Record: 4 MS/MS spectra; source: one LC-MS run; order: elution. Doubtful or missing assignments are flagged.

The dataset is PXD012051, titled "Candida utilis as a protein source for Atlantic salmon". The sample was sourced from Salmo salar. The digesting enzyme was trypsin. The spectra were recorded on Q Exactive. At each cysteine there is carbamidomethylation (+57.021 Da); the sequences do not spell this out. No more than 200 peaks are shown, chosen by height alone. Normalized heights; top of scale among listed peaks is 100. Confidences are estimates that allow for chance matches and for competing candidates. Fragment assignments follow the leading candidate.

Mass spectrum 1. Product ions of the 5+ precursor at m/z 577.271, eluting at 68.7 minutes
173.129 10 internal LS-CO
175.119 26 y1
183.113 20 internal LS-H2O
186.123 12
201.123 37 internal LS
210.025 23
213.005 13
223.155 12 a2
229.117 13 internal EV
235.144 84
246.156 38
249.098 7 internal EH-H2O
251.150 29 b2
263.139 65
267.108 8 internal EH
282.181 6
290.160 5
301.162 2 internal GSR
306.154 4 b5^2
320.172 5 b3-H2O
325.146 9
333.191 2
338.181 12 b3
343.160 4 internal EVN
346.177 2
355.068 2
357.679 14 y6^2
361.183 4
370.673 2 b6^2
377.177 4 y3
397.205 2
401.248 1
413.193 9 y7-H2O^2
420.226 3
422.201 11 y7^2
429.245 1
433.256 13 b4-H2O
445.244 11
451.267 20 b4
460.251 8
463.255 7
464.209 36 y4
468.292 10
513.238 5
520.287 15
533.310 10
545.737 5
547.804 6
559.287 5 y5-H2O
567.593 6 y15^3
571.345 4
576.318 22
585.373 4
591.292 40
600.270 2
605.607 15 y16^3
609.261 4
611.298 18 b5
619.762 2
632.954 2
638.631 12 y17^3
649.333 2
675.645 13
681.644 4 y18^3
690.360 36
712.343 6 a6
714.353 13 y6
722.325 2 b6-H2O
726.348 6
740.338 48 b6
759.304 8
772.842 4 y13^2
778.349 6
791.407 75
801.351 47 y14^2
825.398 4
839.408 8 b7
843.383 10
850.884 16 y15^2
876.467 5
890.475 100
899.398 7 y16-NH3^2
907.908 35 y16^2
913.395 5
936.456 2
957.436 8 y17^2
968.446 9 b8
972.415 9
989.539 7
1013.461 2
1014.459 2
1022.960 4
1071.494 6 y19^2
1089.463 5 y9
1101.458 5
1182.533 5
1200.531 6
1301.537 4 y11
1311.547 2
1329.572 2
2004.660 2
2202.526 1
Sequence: HLSLCEVEVNVGSRPDMDEHLSSDR via the M+1 peak
Certainty: 99%
Share of listed intensity explained: 43%
Source protein: Uncharacterized protein isoform X1 (LOC106605344, A0A1S3RWS0)
Species: Salmo salar
Residues the ladder does not order: H1-L2, S13-R14, P15-D16, M17-D18, H20-L21, S23-D24

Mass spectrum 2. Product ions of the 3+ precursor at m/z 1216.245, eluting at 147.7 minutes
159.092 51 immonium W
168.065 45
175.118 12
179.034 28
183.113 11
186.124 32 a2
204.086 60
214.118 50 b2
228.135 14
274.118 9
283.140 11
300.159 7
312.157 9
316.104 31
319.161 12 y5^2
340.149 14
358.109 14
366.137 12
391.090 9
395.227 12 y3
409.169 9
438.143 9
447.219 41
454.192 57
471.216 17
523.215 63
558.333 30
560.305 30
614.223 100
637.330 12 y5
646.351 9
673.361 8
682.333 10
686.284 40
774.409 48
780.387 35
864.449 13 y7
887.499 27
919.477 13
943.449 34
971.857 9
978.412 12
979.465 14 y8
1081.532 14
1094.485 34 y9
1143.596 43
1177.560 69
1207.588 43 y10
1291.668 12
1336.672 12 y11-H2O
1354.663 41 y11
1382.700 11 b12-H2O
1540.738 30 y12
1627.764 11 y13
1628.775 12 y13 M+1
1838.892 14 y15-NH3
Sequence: NVNKEFHM[Oxidation]LATVFDEN[Deamidated]LSWFLDDNINQFTK
Certainty: 35%
Lower-ranked matches: NVN[Deamidated]KEFHM[Oxidation]LATVFDENLSWFLDDNINQFTK (prob. 25%); NVNKEFHM[Oxidation]LATVFDENLSWFLDDNINQFTK via the M+1 peak (prob. 20%); N[Deamidated]VNKEFHM[Oxidation]LATVFDENLSWFLDDNINQFTK (prob. 5%)
The extra dalton could be deamidation or an isotope peak.
Source protein: ferroxidase (cp, A0A1S3KL83)
Species: Salmo salar

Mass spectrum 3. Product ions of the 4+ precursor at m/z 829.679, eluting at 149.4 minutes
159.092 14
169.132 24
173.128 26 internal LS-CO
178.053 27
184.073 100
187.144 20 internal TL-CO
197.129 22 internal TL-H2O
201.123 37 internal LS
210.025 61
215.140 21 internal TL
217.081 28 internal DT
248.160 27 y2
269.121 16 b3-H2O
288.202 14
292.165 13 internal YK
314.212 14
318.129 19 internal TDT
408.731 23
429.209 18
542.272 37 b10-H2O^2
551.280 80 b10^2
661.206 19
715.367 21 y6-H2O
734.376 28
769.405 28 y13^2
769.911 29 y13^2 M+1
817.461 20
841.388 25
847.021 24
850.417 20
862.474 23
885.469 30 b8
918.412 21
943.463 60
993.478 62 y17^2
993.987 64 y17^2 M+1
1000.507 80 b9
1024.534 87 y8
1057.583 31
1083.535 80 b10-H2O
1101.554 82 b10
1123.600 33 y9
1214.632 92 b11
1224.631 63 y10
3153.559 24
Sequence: ASQLSRELDTLITDTMAELTVYKEDIQTK via the M+3 peak
Certainty: 90%
Share of listed intensity explained: 65%
Residues the ladder does not order: A1-L8, T13-M16, A17-L19, Y22-Q27, T28-K29

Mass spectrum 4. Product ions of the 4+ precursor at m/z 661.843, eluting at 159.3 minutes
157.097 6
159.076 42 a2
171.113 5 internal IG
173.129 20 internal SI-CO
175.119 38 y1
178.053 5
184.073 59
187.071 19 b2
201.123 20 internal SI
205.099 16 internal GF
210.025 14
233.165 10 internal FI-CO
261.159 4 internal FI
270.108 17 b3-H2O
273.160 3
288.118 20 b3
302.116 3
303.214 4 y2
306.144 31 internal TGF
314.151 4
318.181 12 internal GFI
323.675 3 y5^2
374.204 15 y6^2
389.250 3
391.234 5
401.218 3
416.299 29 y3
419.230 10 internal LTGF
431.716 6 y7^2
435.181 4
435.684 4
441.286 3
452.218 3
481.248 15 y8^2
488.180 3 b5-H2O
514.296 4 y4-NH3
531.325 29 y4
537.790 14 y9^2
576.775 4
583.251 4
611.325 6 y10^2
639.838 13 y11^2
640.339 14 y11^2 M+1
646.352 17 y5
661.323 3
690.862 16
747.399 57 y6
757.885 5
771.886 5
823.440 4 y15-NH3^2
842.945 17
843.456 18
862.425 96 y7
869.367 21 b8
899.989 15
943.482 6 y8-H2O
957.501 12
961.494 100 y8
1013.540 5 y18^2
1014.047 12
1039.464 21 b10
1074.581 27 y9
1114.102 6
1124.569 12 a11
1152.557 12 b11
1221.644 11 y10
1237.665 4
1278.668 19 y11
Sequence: DATMSILDIGLLTGFIVDTDDLKR and a sodium ion in place of a proton (+21.982 Da), position not fixed by the fragments
Certainty: 90%